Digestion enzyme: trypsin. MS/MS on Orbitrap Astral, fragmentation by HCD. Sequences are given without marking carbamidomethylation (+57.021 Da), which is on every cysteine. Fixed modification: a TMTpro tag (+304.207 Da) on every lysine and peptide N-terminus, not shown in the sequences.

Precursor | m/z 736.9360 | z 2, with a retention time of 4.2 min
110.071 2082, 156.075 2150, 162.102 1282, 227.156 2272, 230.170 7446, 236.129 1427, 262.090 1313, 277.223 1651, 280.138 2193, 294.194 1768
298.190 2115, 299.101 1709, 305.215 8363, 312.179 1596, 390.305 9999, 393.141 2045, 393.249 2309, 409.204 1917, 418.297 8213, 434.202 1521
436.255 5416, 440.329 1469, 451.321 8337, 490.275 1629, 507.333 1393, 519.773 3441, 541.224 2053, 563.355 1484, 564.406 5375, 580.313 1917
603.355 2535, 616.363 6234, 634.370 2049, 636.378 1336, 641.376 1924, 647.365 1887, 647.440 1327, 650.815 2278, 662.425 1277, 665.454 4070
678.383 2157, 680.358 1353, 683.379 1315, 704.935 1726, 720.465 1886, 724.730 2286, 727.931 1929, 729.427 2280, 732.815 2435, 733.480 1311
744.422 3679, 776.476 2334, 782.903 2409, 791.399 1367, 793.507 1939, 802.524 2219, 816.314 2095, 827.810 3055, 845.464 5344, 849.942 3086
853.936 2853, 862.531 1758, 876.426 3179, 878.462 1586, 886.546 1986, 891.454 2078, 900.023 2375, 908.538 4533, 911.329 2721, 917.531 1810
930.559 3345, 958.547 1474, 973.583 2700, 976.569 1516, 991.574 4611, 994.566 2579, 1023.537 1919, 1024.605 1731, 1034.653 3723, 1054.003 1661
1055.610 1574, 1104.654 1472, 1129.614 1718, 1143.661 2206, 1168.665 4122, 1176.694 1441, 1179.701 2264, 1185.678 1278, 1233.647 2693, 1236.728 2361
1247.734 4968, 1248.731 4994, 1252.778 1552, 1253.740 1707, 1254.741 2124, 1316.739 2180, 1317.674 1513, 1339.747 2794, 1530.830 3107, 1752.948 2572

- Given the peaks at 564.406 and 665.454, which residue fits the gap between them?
  Measured gap 101.048 versus residue mass 101.048: a match to threonine (T).

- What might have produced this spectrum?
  {"IM[+15.9949]DQTLK": "99%"}

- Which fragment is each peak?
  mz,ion
305.22,cleaved tag
390.31,a1
418.30,b1
451.32,y1
519.77,y6-NH3 2+
564.41,y2
616.36,b3-CH4SO
647.44,y3-H2O
665.45,y3
680.36,b3
704.94,p-CH4SO 2+
727.93,p-H2O 2+
744.42,b4-CH4SO
776.48,y4-NH3
791.40,b4-NH3
793.51,y4
845.46,b5-CH4SO
891.45,b5-H2O
908.54,y5
991.57,y6-CH4SO

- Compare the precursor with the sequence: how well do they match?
  The calculated value is m/z 736.9355, and the resulting error is +0.6 ppm.

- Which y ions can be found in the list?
  y1, y2, y3, y4 and y5.

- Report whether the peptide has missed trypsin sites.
  No, none.